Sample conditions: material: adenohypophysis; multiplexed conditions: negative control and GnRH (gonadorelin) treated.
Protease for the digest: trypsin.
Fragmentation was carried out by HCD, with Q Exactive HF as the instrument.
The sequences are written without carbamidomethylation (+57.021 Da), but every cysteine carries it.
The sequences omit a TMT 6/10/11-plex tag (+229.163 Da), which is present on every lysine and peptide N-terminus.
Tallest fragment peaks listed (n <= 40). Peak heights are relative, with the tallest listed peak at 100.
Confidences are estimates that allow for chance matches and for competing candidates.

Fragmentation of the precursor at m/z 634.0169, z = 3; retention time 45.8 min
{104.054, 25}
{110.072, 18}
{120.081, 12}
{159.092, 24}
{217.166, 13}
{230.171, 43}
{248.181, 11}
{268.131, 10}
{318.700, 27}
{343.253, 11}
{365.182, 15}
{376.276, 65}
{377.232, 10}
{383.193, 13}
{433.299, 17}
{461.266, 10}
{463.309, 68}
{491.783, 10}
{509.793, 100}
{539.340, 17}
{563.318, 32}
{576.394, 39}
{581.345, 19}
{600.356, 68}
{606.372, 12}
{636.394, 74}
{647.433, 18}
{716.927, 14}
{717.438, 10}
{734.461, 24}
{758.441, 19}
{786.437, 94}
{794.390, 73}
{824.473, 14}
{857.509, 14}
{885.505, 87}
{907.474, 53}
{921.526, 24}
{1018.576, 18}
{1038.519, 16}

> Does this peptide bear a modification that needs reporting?
No, there is none to report.

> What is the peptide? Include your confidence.
SQSFDIMQSAISK
Confidence: confident, 99%

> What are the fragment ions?
104.054 -> immonium M | 120.081 -> immonium F | 230.171 -> whole tag | 376.276 -> y1+ | 463.309 -> y2+ | 576.394 -> y3+ | 647.433 -> y4+ | 717.438 -> y5-NH3+ | 734.461 -> y5+ | 794.390 -> b5+ | 907.474 -> b6+ | 1038.519 -> b7+

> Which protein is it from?
Testis expressed gene 10 (Predicted) (Tex10, A6KJF4), residues 747 to 759.

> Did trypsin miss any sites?
It has none.

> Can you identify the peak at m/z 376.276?
m/z 376.276 = y1+; the last residue (K), charge 1+.

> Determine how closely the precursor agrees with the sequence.
Error +5.8 ppm vs. calculated m/z 634.0132.